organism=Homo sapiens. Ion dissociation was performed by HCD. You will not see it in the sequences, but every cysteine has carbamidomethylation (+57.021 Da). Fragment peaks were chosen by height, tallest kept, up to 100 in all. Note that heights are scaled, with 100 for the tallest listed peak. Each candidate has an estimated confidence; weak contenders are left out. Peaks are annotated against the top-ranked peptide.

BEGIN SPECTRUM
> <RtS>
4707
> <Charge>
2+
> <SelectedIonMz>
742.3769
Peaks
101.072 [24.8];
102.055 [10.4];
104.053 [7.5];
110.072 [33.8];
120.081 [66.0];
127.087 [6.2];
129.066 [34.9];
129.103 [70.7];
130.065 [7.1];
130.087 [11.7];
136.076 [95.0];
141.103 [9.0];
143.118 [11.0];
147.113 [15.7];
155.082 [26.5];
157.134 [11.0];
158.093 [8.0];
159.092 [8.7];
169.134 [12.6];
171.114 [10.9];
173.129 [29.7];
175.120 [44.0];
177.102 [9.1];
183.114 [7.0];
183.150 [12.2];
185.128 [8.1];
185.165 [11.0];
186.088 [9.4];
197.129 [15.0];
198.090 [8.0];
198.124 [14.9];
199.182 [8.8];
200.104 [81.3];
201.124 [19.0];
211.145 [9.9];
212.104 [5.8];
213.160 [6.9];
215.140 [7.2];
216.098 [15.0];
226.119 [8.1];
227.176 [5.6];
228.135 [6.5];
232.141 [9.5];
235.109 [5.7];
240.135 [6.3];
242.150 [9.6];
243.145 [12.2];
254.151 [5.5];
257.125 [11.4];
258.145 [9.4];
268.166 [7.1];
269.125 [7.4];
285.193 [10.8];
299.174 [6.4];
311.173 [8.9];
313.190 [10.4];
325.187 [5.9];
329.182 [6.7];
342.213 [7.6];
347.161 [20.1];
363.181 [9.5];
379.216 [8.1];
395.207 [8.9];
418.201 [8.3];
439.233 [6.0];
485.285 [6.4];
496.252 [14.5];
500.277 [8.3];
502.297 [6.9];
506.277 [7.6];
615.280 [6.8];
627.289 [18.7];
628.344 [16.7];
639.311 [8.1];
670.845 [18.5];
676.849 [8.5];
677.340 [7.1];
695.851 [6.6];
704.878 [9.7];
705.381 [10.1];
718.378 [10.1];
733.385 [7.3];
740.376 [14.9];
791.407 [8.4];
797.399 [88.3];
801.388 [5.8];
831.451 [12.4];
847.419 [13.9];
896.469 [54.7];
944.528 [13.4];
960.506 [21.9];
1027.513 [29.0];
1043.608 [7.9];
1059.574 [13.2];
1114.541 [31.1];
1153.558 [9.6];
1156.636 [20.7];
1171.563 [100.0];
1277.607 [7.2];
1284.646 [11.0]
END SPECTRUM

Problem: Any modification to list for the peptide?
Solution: No, nothing to report.

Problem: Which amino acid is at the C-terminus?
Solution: Residue: arginine (R).

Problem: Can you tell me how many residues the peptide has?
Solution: Length: 15 residues.

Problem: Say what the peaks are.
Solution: 175.120 -> y1 | 232.141 -> y2 | 395.207 -> y3 | 496.252 -> y4 | 627.289 -> y5 | 740.376 -> y6 | 797.399 -> y7 | 896.469 -> y8 | 1027.513 -> y9 | 1114.541 -> y10 | 1171.563 -> y11 | 1284.646 -> y12 | 129.066 -> b2 | 200.104 -> b3 | 313.190 -> b4 | 158.093 -> y1-NH3 | 1153.558 -> y11-H2O | 439.233 -> b6-H2O | 101.072 -> a2 | 285.193 -> a4 | 143.118 -> int LG-CO | 157.134 -> int AL-CO | 171.114 -> int LG | 185.128 -> int AL | 240.135 -> int LGS-H2O | 242.150 -> int ALG | 258.145 -> int LGS | 329.182 -> int ALGS | 104.053 -> imm(M) | 136.076 -> imm(Y)

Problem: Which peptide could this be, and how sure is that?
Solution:
  GAALGSMVGLMTYGR | 0.99